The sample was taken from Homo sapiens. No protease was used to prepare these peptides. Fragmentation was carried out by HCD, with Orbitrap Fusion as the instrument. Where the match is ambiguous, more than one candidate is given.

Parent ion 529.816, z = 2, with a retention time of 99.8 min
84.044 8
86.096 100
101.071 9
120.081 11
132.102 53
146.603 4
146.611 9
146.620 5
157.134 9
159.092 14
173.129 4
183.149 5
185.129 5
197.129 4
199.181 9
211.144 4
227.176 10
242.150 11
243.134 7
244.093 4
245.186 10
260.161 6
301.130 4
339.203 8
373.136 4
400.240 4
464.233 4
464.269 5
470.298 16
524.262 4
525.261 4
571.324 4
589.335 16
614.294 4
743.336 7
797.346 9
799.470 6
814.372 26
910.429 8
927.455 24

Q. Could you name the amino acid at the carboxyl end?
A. Leucine or isoleucine, symbol L/I.

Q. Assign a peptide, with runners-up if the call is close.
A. ILFSQPLQI (prob. 98%)

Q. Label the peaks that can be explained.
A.
- imm. Q-NH3, 84.044
- imm. L/I, 86.096
- imm. Q, 101.071
- imm. F, 120.081
- y1+, 132.102
- int(PL-CO), 183.149
- a2+, 199.181
- int(PL), 211.144
- b2+, 227.176
- y2-H2O+, 242.150
- y2-NH3+, 243.134
- y2+, 260.161
- int(QPL), 339.203
- y4+, 470.298
- b5-H2O+, 571.324
- b5+, 589.335
- b7+, 799.470
Apparently also in the isolation window: ALWNEEALL, 2+, precursor 529.78. Ions: b2+ 185.129, y2+ 245.186, b5+ 614.294, b6+ 743.336, b7+ 814.372, b8+ 927.455